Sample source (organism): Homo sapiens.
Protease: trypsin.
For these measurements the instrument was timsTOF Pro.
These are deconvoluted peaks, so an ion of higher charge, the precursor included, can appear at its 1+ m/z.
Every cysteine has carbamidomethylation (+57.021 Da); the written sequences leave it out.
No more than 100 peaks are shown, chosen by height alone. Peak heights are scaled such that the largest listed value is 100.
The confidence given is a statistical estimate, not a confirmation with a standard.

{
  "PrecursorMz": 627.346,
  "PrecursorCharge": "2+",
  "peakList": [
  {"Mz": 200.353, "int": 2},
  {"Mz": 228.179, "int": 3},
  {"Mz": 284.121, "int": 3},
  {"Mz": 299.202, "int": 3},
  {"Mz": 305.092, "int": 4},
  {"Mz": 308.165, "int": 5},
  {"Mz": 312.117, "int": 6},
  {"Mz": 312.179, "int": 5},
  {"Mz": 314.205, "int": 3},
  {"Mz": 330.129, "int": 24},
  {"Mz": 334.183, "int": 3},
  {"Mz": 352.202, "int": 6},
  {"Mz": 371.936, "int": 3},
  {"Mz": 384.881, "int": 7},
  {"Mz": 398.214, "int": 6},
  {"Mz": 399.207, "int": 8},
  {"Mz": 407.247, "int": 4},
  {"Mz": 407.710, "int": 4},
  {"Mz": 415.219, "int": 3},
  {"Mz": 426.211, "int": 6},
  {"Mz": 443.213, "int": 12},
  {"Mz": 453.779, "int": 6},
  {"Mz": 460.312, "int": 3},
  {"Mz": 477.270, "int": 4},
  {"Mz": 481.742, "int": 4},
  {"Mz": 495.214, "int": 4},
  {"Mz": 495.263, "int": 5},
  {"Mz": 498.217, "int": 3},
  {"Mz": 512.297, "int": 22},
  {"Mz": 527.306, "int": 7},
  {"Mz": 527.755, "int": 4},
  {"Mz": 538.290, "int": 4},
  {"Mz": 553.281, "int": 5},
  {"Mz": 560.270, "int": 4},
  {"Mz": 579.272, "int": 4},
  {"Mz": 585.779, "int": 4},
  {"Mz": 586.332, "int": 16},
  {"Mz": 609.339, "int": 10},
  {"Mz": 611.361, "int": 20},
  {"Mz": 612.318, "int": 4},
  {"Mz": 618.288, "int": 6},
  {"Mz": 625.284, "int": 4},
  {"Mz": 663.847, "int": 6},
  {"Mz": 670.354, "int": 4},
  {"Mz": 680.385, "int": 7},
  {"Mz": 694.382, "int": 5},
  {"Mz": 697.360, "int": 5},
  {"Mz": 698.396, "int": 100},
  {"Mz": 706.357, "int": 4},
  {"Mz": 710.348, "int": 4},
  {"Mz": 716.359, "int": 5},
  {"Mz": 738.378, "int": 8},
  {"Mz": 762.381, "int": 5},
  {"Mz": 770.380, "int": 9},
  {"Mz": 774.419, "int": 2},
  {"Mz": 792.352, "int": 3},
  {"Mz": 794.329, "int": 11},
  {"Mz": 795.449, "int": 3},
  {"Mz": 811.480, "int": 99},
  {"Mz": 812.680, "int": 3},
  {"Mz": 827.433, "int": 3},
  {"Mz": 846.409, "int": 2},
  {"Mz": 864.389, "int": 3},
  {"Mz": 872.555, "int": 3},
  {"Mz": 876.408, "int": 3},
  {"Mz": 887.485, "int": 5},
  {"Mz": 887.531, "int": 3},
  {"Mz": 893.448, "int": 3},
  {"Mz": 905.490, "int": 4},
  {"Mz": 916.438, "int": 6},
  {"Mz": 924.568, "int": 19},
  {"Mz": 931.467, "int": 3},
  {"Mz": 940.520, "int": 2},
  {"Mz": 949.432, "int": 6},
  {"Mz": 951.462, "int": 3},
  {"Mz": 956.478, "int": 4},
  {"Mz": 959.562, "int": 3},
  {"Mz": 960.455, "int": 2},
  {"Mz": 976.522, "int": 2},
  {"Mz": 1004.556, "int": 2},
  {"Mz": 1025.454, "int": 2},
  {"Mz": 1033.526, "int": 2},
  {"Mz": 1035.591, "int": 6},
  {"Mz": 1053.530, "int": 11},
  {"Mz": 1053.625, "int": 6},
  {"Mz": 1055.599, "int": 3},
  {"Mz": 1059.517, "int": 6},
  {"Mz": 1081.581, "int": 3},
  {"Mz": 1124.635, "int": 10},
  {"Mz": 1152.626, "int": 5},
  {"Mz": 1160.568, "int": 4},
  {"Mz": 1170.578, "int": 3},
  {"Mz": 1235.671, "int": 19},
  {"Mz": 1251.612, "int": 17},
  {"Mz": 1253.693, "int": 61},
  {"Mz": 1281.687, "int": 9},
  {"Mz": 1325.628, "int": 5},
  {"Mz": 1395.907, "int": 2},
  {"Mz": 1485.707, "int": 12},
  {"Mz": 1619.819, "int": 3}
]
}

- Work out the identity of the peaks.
  312.117 b3-H2O, 312.179 y2, 314.205 ILS internal, 330.129 b3, 399.207 y3, 415.219 a4, 443.213 b4, 453.779 y8-H2O^2+, 495.263 y4-NH3, 512.297 y4, 527.306 y9^2+, 538.290 b5-H2O, 611.361 y5, 680.385 y6-H2O, 698.396 y6, 811.480 y7, 924.568 y8, 1035.591 y9-H2O, 1053.625 y9, 1124.635 y10, 1253.693 precursor

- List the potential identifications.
    EAEILSVLSHR	near certain, 99%

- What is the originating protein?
  Mitogen-activated protein kinase kinase kinase 20 (MAP3K20, Q9NYL2), residues 53 to 63.